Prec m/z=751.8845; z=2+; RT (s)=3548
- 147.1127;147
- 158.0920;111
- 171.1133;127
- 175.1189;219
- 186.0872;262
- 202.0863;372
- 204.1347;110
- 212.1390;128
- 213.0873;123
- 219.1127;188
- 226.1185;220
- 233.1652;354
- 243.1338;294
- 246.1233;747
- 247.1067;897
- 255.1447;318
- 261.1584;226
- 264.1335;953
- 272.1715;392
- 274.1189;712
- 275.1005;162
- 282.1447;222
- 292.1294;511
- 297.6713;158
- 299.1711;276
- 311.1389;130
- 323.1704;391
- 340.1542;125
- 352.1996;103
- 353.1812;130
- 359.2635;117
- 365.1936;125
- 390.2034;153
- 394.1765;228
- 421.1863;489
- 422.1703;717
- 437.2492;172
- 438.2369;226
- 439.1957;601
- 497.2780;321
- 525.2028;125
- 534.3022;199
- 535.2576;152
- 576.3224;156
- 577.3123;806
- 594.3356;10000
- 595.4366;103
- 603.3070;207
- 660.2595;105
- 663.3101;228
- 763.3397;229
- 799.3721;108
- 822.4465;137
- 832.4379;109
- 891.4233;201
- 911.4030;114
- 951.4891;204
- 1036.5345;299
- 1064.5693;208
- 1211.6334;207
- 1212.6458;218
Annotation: 158.0920 (y1-NH3) | 175.1189 (y1) | 213.0873 (int. DP) | 226.1185 (int. PQ) | 233.1652 (int. FL-CO) | 243.1338 (int. LE) | 255.1447 (y2-NH3) | 261.1584 (int. FL) | 264.1335 (a2) | 272.1715 (y2) | 274.1189 (b2-H2O) | 275.1005 (b2-NH3) | 292.1294 (b2) | 311.1389 (int. YF) | 323.1704 (int. PPQ) | 390.2034 (int. FLE) | 421.1863 (b3-H2O) | 422.1703 (b3-NH3) | 439.1957 (b3) | 497.2780 (y4) | 535.2576 (b4-NH3) | 577.3123 (y5-NH3) | 594.3356 (y5) | 663.3101 (b5-H2O) | 822.4465 (y7) | 891.4233 (b7-H2O) | 951.4891 (y8) | 1064.5693 (y9) | 1211.6334 (y10) | 1212.6458 (y10 isotope)
Sequences that fit:
#1 QYFLELDPPQPR, 99%
Mods: none
Monoisotopic mass: 1501.7565 Da
Mass error: -1.4 ppm
Matched intensity: 75%
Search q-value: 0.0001
Source protein: Aminotransferase YodT (MMYC01_200099, A0A150ASM3)

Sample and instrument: Taxon: Madurella mycetomatis. Sample details: strain: MM55; material: mycelia; treatment: iron limitation; time: 7 days; medium: iron-deplete yeast nitrogen base with glucose and glutamine, pH 6.5; extract: SDS lysate, FASP tryptic digest. The peptides result from digestion with trypsin. Spectra were acquired by HCD fragmentation; the instrument was Q Exactive.